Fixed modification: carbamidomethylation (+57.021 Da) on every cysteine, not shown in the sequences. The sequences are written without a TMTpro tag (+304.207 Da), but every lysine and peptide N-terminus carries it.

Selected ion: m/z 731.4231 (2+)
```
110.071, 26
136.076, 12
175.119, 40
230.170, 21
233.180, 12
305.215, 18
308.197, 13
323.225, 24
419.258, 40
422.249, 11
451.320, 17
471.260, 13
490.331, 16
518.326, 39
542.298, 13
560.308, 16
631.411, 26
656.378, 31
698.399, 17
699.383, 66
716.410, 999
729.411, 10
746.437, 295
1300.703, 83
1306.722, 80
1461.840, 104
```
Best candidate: NVIDPPIYAR
Conf.: confident
Other possibilities: none in contention
PTMs: only the fixed ones; Elemental formula: C61[13C]7H109N15[15N]2O18; Error: +0.3 ppm; Explained intensity: 83%; Bonds covered: 5 of 9; Protein match: EGF-like repeat and discoidin I-like domain-containing protein 3 (Edil3, A6I4M7); Protein positions: 444-453; Observed mass: 1460.832 Da; Order not fixed by the main ion series: P5-A9
Fragment matches:
716.410 y6
746.437 b4
1461.840 prec
699.383 y6-NH3
419.258 b1
175.119 y1
518.326 b2
631.411 b3
305.215 tag ion
490.331 a2
471.260 int PPIY
542.298 int PPIYA
308.197 int PPI
136.076 Imm-Y
729.411 b4-NH3

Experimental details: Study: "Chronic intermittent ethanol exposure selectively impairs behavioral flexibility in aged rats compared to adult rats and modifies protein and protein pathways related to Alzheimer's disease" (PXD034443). organism=Rattus norvegicus. Sample conditions: material: hippocampus; time: young adult (8 weeks old at start); tmt mix: ethanol gavage and water gavage rats; fraction: 2. The enzyme used for digestion was trypsin. Instrument = Q Exactive HF.